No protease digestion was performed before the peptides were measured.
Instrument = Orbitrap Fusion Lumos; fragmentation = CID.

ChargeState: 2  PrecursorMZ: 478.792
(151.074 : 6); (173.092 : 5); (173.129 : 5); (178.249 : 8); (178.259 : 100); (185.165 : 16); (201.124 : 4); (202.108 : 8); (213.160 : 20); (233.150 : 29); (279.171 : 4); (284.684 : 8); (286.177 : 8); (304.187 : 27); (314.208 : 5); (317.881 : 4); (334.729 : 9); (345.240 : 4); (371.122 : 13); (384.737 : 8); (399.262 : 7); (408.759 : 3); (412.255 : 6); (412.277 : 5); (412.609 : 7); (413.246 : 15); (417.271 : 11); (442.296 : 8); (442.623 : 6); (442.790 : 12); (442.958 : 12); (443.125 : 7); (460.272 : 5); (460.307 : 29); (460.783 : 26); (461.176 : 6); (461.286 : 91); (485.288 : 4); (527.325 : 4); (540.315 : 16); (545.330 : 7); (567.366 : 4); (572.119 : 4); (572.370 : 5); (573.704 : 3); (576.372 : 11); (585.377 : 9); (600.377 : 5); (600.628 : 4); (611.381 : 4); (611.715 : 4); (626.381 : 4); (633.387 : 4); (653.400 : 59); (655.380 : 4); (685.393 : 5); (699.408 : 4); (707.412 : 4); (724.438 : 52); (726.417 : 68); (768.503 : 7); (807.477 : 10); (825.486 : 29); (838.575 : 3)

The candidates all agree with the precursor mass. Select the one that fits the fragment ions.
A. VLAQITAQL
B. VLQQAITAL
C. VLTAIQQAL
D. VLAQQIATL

The answer is VLAQQIATL, option D.

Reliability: 99%
Fragment ions: 173.092: int AT, 185.165: a2, 213.160: b2, 233.150: y2, 286.177: y3-H2O, 304.187: y3, 399.262: y4-H2O, 412.255: b4, 417.271: y4, 527.325: y5-H2O, 540.315: b5, 545.330: y5, 653.400: b6, 655.380: y6-H2O, 707.412: b7-NH3, 724.438: b7, 726.417: y7-H2O, 807.477: b8-H2O, 825.486: b8